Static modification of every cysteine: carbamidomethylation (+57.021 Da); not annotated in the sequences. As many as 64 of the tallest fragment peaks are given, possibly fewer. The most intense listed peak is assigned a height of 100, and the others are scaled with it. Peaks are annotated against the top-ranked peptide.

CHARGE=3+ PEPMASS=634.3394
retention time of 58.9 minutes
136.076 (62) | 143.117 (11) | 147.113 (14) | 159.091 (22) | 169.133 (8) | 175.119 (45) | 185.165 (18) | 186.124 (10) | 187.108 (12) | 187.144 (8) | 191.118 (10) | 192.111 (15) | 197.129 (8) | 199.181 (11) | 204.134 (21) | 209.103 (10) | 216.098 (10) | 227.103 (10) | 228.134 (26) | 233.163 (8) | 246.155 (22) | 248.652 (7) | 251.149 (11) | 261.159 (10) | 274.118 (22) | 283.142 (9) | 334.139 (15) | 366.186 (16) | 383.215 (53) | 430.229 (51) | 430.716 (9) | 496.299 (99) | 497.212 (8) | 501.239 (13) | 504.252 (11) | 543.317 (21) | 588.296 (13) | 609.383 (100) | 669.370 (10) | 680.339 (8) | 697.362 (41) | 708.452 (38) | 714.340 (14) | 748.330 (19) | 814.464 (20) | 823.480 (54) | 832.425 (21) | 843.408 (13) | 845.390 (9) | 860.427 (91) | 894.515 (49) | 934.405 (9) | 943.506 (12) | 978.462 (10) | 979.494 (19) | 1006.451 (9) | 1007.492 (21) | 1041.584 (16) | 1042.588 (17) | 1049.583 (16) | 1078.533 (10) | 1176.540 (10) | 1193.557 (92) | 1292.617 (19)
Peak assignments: imm Y 136.08, PV-CO internal 169.13, y1 175.12, y3^2 192.11, PV internal 197.13, HA internal 209.10, b2 216.10, y2 246.16, y4^2 248.65, IH internal 251.15, FAD internal 334.14, y3-NH3 366.19, y3 383.22, b7^2 430.72, y4 496.30, b4 501.24, b8^2 504.25, y5 609.38, a6 669.37, b6-NH3 680.34, b6 697.36, y6 708.45, y7 823.48, a7 832.43, b7 860.43, y8 894.52, a8 979.49, b8 1007.49, y9 1041.58, y9+i 1042.59, b9 1078.53, b10-NH3 1176.54, b10 1193.56, b11 1292.62
Best candidate: NTERPVYFADVIIHAR, confident, 99%
Modified residues: none; Formula: C86H133N25O24; Precursor mass error: +0.4 ppm; Intensity explained: 70%; Cleavages seen: 12 of 15; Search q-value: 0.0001; Protein match: Uncharacterized protein (DPMN_010547, A0A9D4N1Q0); Neutral mass: 1899.996 Da; Stretches of unproven order: N1-T2, E3-R4, P5-V6

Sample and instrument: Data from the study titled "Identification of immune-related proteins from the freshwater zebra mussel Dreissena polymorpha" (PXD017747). The sample material stems from Dreissena polymorpha. Proteins were cut into peptides with trypsin. Run on Q Exactive HF.